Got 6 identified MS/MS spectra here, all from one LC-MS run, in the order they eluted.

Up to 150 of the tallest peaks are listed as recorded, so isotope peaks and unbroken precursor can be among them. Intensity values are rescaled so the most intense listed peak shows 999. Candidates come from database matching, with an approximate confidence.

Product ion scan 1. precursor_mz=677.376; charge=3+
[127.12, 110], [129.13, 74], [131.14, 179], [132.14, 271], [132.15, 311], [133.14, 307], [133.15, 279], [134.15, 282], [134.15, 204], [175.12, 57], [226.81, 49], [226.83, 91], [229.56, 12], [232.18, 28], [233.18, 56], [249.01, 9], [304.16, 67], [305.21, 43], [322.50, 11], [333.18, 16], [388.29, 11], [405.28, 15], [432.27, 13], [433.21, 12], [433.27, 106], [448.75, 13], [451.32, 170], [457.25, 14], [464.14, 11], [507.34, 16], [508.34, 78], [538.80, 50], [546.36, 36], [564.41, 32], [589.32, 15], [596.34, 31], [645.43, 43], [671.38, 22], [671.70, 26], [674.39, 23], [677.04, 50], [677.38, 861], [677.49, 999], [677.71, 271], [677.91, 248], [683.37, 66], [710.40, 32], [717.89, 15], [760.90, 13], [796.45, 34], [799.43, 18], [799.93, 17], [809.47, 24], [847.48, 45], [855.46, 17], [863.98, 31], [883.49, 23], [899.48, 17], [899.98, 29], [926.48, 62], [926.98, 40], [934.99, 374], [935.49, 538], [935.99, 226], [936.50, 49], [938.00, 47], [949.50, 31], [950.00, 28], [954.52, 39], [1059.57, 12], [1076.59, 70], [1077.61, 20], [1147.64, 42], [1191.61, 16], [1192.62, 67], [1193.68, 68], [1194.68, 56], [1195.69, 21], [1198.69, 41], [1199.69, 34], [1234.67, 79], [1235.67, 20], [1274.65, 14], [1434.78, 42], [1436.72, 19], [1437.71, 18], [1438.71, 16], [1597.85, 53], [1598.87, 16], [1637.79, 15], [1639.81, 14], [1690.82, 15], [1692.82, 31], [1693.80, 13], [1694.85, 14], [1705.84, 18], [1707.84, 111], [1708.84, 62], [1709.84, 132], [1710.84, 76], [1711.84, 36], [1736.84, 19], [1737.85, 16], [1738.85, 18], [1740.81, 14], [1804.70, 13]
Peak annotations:
175.12: y1 +R
304.16: y2 +E
433.21: y3 +E
1076.59: y6 +PNK[TMTpro]
538.80: y6^2
1147.64: y7 +A
1234.67: y8 +S
674.39: y9^2 +I
1434.78: y10 +S
717.89: y10^2
1597.85: y11 +Y
799.43: y11^2
433.27: b1 +[TMTpro]-Q
596.34: b2 +Y
683.37: b3 +S
796.45: b4 +I
883.49: b5 +S
954.52: b6 +A
863.98: b10^2
847.48: y4-18
1059.57: y6-17
855.46: b10-17^2
405.28: a1
671.38: precursor-18^3
671.70: precursor-17^3
677.38: precursor^3
305.21: intact tag
127.12: reporter ion
129.13: reporter ion
131.14: reporter ion
132.14: reporter ion
132.15: reporter ion
133.14: reporter ion
133.15: reporter ion
134.15: reporter ion
134.15: reporter ion
677.71: precursor^3+i
799.93: y11^2+i
1235.67: y8+i
Candidate: [TMTpro]-QYSISAPNK[TMTpro]EER
P(correct): 0.99
Protein's organism: Bdellovibrio bacteriovorus
Residues whose order the peaks leave open: P7-K9

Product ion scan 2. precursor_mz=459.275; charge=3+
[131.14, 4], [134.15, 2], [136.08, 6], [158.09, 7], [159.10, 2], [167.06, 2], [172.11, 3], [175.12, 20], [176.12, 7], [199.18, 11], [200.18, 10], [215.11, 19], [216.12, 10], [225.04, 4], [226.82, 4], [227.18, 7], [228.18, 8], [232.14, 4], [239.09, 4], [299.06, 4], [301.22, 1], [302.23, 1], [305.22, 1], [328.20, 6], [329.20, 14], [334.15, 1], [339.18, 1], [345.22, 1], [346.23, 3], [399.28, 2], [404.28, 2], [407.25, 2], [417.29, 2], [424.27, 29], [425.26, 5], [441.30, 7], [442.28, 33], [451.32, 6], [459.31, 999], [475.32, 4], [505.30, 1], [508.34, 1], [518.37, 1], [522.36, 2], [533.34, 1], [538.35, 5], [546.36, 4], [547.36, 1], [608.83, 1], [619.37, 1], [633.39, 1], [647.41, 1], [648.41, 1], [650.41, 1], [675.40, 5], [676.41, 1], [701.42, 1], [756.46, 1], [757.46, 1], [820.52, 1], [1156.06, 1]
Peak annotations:
451.32: y1 +K[TMTpro]
538.35: y2 +S
701.42: y3 +Y
404.28: b1 +[TMTpro]-V
475.32: b2 +A
546.36: b3 +A
675.40: b4 +E
518.37: a3
647.41: a4
136.08: Imm-Y
305.22: intact tag
131.14: reporter ion
134.15: reporter ion
547.36: b3+i
648.41: a4+i
676.41: b4+i
Candidate: [TMTpro]-VAAEYSK[TMTpro]
P(correct): 0.90
Protein's organism: Bdellovibrio bacteriovorus
Residues whose order the peaks leave open: none

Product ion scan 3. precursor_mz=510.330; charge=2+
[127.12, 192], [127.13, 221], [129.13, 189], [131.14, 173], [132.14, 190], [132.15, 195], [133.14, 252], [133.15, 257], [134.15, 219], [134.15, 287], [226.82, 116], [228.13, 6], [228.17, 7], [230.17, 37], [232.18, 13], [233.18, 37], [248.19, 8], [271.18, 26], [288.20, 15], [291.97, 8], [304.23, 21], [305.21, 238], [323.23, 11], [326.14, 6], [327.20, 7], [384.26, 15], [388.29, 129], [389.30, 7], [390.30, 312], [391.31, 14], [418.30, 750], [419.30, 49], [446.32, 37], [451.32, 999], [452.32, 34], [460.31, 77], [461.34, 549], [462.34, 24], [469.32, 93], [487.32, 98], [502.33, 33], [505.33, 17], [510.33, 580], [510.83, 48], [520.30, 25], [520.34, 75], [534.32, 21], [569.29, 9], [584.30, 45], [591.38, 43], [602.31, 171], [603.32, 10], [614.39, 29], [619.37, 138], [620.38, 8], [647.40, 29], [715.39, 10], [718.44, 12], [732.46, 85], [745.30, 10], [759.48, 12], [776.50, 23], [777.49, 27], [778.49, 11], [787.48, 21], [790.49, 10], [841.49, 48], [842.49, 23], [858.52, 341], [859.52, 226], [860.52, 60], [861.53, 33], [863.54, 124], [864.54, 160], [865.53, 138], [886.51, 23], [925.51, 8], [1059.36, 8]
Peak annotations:
288.20: y2 +LR
614.39: y6
520.30: b3 +[TMTpro]-TGG
619.37: b4 +V
732.46: b5 +I
271.18: y2-17
384.26: y3-17
591.38: a4
510.33: precursor^2
305.21: intact tag
127.12: reporter ion
127.13: reporter ion
129.13: reporter ion
131.14: reporter ion
132.14: reporter ion
132.15: reporter ion
133.14: reporter ion
133.15: reporter ion
134.15: reporter ion
134.15: reporter ion
510.83: precursor^2+i
620.38: b4+i
Candidate: [TMTpro]-TGGVILR
P(correct): 0.90
Protein's organism: Bdellovibrio bacteriovorus
Residues whose order the peaks leave open: L6-R7

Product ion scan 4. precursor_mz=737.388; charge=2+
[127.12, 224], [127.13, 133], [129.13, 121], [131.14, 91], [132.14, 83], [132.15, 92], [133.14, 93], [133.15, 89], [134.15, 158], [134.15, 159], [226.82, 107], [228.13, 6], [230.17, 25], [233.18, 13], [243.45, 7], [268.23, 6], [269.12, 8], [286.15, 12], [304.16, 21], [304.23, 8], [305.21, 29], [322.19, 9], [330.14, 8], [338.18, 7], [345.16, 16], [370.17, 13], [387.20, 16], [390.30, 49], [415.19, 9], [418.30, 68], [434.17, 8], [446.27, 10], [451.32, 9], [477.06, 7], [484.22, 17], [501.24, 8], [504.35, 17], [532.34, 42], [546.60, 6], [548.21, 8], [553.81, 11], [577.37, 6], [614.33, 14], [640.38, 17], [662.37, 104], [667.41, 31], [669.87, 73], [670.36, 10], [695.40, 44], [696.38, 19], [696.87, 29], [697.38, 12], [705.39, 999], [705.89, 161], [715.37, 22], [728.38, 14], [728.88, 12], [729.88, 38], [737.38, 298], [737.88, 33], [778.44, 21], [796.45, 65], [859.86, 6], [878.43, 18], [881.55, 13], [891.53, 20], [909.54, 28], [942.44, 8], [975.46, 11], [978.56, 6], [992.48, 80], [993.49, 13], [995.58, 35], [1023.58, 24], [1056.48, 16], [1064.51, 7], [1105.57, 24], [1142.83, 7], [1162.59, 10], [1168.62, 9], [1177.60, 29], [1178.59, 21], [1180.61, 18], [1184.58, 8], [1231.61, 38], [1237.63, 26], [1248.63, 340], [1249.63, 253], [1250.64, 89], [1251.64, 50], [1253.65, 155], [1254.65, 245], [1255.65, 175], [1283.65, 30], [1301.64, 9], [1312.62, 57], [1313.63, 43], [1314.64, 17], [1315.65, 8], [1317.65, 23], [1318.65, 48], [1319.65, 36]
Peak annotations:
304.16: y2 +ER
942.44: y7
1056.48: y8 +N
418.30: b1 +[TMTpro]-L
532.34: b2 +N
695.40: b3 +Y
796.45: b4 +T
909.54: b5 +I
1023.58: b6 +N
286.15: y2-18
387.20: y3-64
434.17: y3-17
501.24: y4-64
548.21: y4-17
614.33: y5-64
715.37: y6-64
878.43: y7-64
992.48: y8-64
778.44: b4-18
891.53: b5-18
390.30: a1
504.35: a2
667.41: a3
881.55: a5
995.58: a6
705.39: precursor-64^2
728.38: precursor-18^2
305.21: intact tag
127.12: reporter ion
127.13: reporter ion
129.13: reporter ion
131.14: reporter ion
132.14: reporter ion
132.15: reporter ion
133.14: reporter ion
133.15: reporter ion
134.15: reporter ion
134.15: reporter ion
705.89: precursor-64^2+i
728.88: precursor-18^2+i
993.49: y8-64+i
Candidate: [TMTpro]-LNYTINM[Oxidation]ER
P(correct): 0.90
Protein's organism: Bdellovibrio bacteriovorus
Residues whose order the peaks leave open: E8-R9

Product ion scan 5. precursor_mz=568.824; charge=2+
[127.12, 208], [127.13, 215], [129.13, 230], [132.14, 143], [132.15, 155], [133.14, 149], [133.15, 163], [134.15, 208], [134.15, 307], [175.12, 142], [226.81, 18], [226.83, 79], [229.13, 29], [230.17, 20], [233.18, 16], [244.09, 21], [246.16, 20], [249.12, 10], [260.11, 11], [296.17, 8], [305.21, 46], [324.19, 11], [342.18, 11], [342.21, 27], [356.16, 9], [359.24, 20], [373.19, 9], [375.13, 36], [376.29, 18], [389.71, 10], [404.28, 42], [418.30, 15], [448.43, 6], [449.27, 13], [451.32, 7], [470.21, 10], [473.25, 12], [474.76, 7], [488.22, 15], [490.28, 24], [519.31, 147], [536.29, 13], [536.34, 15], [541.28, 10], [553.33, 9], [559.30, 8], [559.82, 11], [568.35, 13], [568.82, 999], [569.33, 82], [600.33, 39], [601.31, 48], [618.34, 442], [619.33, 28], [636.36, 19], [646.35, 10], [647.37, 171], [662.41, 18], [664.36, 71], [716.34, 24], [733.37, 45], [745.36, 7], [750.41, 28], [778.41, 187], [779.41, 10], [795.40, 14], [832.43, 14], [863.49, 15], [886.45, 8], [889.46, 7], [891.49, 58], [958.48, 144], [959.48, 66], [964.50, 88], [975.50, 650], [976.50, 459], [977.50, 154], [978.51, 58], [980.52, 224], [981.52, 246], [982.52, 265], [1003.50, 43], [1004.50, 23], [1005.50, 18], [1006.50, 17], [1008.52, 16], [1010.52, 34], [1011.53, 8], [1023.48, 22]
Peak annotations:
175.12: y1 +R
246.16: y2 +A
359.24: y3 +L
490.28: y4 +M
618.34: y5 +Q
733.37: y6 +D
404.28: b1 +[TMTpro]-V
519.31: b2 +D
647.37: b3 +Q
778.41: b4 +M
891.49: b5 +L
229.13: y2-17
342.21: y3-17
473.25: y4-17
601.31: y5-17
716.34: y6-17
376.29: a1
750.41: a4
863.49: a5
559.82: precursor-18^2
568.82: precursor^2
373.19: internal QML
375.13: internal DQM
488.22: internal DQML
305.21: intact tag
127.12: reporter ion
127.13: reporter ion
129.13: reporter ion
132.14: reporter ion
132.15: reporter ion
133.14: reporter ion
133.15: reporter ion
134.15: reporter ion
134.15: reporter ion
569.33: precursor^2+i
779.41: b4+i
Candidate: [TMTpro]-VDQMLAR
P(correct): 0.99
Protein's organism: Bdellovibrio bacteriovorus
Residues whose order the peaks leave open: none

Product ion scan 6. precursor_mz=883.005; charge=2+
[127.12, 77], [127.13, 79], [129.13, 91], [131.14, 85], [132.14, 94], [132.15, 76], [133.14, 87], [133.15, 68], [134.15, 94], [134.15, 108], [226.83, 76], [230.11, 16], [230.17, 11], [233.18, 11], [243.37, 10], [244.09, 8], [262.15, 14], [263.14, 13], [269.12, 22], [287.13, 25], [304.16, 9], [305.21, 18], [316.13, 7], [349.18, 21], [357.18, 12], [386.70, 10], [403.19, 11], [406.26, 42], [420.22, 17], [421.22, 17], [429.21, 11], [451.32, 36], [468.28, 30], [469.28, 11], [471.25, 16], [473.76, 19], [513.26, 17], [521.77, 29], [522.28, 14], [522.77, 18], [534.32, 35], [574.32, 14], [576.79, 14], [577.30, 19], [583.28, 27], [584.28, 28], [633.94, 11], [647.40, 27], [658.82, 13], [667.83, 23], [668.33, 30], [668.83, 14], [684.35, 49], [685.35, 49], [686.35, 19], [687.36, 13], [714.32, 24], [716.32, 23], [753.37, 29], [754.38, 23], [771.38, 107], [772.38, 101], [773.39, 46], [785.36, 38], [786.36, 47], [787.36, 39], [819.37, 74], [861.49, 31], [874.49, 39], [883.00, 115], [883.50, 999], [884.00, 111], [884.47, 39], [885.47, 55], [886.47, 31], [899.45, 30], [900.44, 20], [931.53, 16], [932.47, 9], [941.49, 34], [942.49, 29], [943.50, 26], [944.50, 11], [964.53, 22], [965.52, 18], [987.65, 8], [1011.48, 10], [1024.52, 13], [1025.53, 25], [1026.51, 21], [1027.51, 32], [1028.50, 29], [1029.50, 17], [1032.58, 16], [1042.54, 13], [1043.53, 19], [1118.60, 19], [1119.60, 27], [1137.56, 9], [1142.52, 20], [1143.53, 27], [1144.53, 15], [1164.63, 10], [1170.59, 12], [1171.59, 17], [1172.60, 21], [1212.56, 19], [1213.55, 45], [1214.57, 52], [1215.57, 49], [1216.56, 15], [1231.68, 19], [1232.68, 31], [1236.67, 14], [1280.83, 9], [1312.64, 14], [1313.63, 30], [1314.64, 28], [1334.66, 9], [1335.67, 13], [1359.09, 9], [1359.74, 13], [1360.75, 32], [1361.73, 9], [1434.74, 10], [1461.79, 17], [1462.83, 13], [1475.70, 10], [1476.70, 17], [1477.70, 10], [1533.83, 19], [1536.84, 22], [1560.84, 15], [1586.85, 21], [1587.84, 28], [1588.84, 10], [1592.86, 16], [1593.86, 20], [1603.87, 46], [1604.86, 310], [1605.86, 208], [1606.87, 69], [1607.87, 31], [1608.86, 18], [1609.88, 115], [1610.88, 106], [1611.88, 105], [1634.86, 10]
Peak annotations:
304.16: y2 +ER
1118.60: y10
1231.68: y11 +L
1359.74: y12 +Q
406.26: b1 +[TMTpro]-T
534.32: b2 +Q
647.40: b3 +L
964.53: b6 +STE
1164.63: b8 +VT
287.13: y2-17
874.49: precursor-17^2
883.00: precursor^2
305.21: intact tag
127.12: reporter ion
127.13: reporter ion
129.13: reporter ion
131.14: reporter ion
132.14: reporter ion
132.15: reporter ion
133.14: reporter ion
133.15: reporter ion
134.15: reporter ion
134.15: reporter ion
965.52: b6+i
Candidate: [TMTpro]-TQLSTEVTALLER
P(correct): 0.90
Protein's organism: Bdellovibrio bacteriovorus
Residues whose order the peaks leave open: S4-E6, V7-T8, A9-L11, E12-R13
Probable second peptide in the scan: [TMTpro]-YTDSIGTQYVADQLAMYASSR (3+), giving y2 262.15, y3 349.18, y4 420.22, y5 583.28, b3 684.35, y6 714.32, b4 771.38, y7 785.36, b6 941.49, b8 1170.59, y11 1212.56

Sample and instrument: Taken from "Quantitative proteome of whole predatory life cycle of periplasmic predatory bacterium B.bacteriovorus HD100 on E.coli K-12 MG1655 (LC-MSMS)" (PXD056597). This one is from Bdellovibrio bacteriovorus HD100. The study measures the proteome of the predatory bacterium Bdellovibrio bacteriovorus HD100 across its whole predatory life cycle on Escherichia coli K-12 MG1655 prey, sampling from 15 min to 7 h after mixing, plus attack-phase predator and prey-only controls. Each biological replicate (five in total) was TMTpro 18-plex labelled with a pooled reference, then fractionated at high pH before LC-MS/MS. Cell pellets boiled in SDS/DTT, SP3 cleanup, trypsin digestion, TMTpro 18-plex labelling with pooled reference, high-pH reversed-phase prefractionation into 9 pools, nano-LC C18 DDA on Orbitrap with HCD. Sample details: strain: HD100 and K-12 MG1655; material: cell pellet; genotype: wild type; medium: Ca/HEPES buffer. The enzyme used for digestion was trypsin. Mass spectrometer used: Orbitrap Fusion Lumos.